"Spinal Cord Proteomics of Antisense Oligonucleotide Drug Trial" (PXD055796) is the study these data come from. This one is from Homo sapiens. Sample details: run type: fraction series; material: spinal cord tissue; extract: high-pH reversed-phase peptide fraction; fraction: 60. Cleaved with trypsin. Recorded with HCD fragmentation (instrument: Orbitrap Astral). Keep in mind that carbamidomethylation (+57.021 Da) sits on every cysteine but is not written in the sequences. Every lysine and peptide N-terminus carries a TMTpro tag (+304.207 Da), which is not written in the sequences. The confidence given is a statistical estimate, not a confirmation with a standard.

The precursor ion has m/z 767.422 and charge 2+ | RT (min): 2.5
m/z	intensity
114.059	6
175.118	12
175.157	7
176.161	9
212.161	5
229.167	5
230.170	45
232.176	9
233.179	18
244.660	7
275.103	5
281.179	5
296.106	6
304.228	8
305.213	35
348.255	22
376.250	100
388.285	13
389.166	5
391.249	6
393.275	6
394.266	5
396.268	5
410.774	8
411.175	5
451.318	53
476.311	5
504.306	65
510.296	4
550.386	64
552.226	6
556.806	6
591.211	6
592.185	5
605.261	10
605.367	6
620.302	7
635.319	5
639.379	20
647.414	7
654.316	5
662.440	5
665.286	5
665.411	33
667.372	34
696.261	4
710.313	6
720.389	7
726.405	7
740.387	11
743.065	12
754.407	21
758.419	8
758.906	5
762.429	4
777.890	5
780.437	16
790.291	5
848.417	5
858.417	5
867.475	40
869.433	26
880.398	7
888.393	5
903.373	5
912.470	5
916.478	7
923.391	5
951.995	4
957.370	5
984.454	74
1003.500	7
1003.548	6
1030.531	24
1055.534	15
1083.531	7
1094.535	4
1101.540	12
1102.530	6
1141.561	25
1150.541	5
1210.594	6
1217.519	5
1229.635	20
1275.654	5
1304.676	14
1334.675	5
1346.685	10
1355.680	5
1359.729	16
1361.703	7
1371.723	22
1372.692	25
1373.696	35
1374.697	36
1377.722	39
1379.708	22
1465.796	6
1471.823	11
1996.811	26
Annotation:
305.213	whole tag
348.255	a1
376.250	b1
451.318	y1
476.311	a2
504.306	b2
550.386	y2
639.379	a3
647.414	y3-H2O
665.411	y3
667.372	b3
726.405	a4
754.407	b4
758.419	p-H2O^2
758.906	p-NH3^2
762.429	y4-H2O
780.437	y4
867.475	y5
869.433	b5
984.454	b6
1030.531	y6
1055.534	a7
1083.531	b7
1141.561	y7-NH3
Hits:
  AQYSDDVK (confident)
PTMs: only the fixed ones | Theoretical neutral mass: 1532.8332 Da | Matched intensity: 49% | Bond coverage: 7 of 7 | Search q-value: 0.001 | Source protein: Collagen alpha-3(VI) chain (COL6A3, P12111) | Residues: 878-885 | Organism: Homo sapiens